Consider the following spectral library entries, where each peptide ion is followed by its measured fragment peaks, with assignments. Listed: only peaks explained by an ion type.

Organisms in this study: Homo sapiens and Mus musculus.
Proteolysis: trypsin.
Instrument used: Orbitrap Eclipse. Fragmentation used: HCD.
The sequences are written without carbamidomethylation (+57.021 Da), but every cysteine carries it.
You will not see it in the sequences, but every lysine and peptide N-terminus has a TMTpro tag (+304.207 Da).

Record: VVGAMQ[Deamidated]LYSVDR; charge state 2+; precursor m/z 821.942
	136.076(21.40) (imm Y)
	158.092(14.02) (y1-NH3)
	175.119(100.00) (y1)
	228.134(9.88) (internal-VGA)
	273.119(14.55) (y2-NH3)
	305.215(46.18) (whole tag)
	376.288(28.04) (a1)
	404.283(44.94) (b1)
	503.352(11.62) (b2)
	631.410(18.54) (b4)
	752.392(23.44) (y6)
	762.450(13.84) (b5)
	891.493(33.10) (b6)
	1140.533(27.24) (y10)
	1239.602(26.37) (y11)
P(correct): 99%

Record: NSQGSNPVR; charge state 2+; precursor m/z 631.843
	158.092(16.21) (y1-NH3)
	175.119(100.00) (y1)
	354.214(82.28) (y3-NH3)
	371.240(53.06) (y3)
	419.257(30.47) (b1)
	468.256(20.84) (y4-NH3)
	485.285(17.92) (y4)
	623.328(19.43) (prec-NH3++)
	629.335(15.08) (y6)
	634.347(13.90) (b3)
	691.368(19.37) (b4)
	778.400(17.19) (b5)
	844.427(42.21) (y8)
	892.445(68.07) (b6)
	1071.529(13.48) (b8-NH3)
P(correct): 99%

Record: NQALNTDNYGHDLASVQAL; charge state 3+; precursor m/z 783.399
	203.139(18.59) (y2)
	228.134(10.31) (internal-LN)
	253.093(16.07) (internal-HD)
	305.215(16.30) (whole tag)
	310.115(19.57) (internal-GHD)
	313.187(15.23) (y3-H2O)
	419.258(30.58) (b1)
	473.178(11.51) (internal-YGHD)
	547.316(49.48) (b2)
	590.359(9.39) (a3)
	618.353(72.39) (b3)
	731.437(37.88) (b4)
	766.874(10.02) (b11++)
	815.382(13.90) (b12-H2O++)
	815.874(26.66) (b12-NH3++)
	824.387(100.00) (b12++)
	845.479(20.10) (b5)
	880.929(30.52) (b13++)
	916.448(14.88) (b14++)
	950.958(32.47) (b15-H2O++)
	1061.554(21.65) (b7)
	1175.597(22.51) (b8)
	1338.660(10.08) (b9)
	1395.681(23.75) (b10)
P(correct): 99%

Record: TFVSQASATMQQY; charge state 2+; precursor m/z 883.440
	136.076(19.90) (imm Y)
	182.081(22.02) (y1)
	292.130(35.12) (y2-H2O)
	293.114(27.04) (y2-NH3)
	305.215(36.15) (whole tag)
	406.263(37.87) (b1)
	553.332(89.40) (b2)
	624.406(21.82) (a3)
	652.400(100.00) (b3)
	721.422(22.98) (b4-H2O)
	739.432(45.89) (b4)
	849.480(19.43) (b5-H2O)
	867.491(37.04) (b5)
	938.529(29.11) (b6)
	1025.561(13.77) (b7)
P(correct): 99%